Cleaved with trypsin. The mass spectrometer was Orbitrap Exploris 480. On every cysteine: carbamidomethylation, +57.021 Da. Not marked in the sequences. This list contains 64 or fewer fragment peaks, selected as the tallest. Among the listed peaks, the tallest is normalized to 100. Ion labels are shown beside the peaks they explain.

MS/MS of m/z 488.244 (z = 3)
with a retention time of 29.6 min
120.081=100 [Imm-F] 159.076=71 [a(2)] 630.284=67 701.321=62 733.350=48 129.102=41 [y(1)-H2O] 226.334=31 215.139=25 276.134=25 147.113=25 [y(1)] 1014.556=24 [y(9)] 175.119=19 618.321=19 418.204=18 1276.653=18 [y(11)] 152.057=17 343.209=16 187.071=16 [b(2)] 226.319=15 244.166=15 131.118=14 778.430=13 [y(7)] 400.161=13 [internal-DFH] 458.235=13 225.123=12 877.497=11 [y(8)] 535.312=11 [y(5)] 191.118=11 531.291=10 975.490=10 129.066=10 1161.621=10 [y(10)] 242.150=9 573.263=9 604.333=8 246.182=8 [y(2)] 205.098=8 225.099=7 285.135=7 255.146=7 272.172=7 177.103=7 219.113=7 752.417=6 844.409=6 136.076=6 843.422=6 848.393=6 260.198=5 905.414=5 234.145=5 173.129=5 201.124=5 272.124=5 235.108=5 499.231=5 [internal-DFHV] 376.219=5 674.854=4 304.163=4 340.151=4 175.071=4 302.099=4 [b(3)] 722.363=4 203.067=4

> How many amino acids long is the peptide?
13 residues in total.

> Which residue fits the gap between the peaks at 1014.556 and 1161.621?
With a residue mass of 147.068, phenylalanine (F) matches the gap of 147.065.

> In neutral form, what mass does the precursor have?
Evaluating 3 × (m/z − 1.00728) gives 1461.710 Da.

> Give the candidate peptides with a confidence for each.
DADFHVDKSTTVK - 99%

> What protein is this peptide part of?
Alpha-1-antiproteinase (Serpina1, P17475), residues 223 to 235; it is shared, with other genes numbering 1.